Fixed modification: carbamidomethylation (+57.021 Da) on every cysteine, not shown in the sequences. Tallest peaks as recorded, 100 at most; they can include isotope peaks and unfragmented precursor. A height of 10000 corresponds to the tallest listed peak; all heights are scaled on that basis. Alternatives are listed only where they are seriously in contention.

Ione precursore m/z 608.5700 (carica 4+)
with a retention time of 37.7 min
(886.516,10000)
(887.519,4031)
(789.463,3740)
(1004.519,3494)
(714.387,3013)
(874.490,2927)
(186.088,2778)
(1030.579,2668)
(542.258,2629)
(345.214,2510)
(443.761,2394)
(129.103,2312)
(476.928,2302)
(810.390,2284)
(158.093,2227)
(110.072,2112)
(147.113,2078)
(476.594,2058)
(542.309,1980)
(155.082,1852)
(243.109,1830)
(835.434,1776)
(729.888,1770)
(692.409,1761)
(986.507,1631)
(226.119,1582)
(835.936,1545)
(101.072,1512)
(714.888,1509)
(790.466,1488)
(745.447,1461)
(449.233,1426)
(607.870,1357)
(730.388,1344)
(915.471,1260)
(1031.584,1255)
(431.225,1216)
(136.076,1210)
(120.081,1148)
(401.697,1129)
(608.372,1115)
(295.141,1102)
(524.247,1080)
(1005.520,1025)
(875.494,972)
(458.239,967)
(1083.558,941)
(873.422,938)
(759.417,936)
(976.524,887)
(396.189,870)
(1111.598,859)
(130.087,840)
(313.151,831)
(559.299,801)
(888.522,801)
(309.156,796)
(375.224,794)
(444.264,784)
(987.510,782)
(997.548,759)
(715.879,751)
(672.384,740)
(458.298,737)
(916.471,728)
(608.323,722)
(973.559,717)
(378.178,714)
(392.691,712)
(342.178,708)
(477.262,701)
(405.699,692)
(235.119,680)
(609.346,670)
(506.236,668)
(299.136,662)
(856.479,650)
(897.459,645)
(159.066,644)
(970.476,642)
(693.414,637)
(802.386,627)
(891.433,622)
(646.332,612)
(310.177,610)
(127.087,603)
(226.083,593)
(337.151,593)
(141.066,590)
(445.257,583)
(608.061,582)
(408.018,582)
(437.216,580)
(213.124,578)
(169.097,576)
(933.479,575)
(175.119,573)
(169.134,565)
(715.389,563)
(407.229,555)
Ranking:
#1 LPGHGPLSSSAPGASTQPPPHLPTK: fairly high
Monoisotopic mass: 2430.2656 Da; Intensity explained: 54%; Cleavages seen: 11 of 24; From protein: BRD4-interacting chromatin-remodeling complex-associated protein (BICRA, Q9NZM4); Protein positions: 1221-1245
Annotation:
m/z 101.072: imm. Q
m/z 110.072: imm. H
m/z 129.103: y1-H2O
m/z 130.087: y1-NH3
m/z 147.113: y1
m/z 226.119: APG internal
m/z 313.151: SAPG internal
m/z 345.214: y3
m/z 443.761: y8++
m/z 444.264: y8++ 13C
m/z 445.257: PPHL internal
m/z 458.239: b10-H2O++
m/z 458.298: y4
m/z 476.594: y14+++
m/z 476.928: y14+++ 13C
m/z 477.262: y14+++ 13C2
m/z 542.258: PGASTQ internal
m/z 542.309: PPPHL internal
m/z 559.299: b6
m/z 672.384: b7
m/z 692.409: y6
m/z 693.414: y6 13C
m/z 714.387: y14++
m/z 714.888: y14++ 13C
m/z 715.389: y14++ 13C2
m/z 759.417: b8
m/z 789.463: y7
m/z 790.466: y7 13C
m/z 886.516: y8
m/z 887.519: y8 13C
m/z 888.522: y8 13C2
m/z 915.471: b10-H2O
m/z 916.471: b10-H2O 13C
m/z 933.479: b10
m/z 976.524: y20-H2O++
m/z 986.507: b11-H2O
m/z 987.510: b11-H2O 13C
m/z 997.548: y9-NH3
m/z 1004.519: b11
m/z 1005.520: b11 13C
m/z 1083.558: b12-H2O

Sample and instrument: Source organism: Homo sapiens. Recorded for this sample: strain: HEK293; material: cells; fraction: 09. For digestion, trypsin was used. Ion dissociation was performed by HCD.